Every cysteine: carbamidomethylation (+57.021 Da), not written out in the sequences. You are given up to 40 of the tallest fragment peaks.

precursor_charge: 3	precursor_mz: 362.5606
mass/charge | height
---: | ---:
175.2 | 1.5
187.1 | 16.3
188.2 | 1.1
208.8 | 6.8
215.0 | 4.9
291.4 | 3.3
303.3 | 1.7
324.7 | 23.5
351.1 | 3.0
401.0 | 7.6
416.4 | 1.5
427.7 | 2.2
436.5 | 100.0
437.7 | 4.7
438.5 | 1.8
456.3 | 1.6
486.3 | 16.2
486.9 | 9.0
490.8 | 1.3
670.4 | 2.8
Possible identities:
  TIAEALALRK 99%
Intensity explained: 73% | Bond coverage: 4 of 9 | Taxon: Oryza sativa
Fragment annotation: 187.1 -> a2; 208.8 -> y3++; 215.0 -> b2; 401.0 -> y7++; 436.5 -> y8++; 486.3 -> b5; 670.4 -> b7

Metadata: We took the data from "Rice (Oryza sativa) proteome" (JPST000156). The sample is from Oryza sativa. Recorded for this sample: material: undifferentiated cultured cells; extract: tryptic digest. Digestion: trypsin. Instrument of acquisition: LTQ Orbitrap. Expect fragment mass errors of up to 0.5 m/z.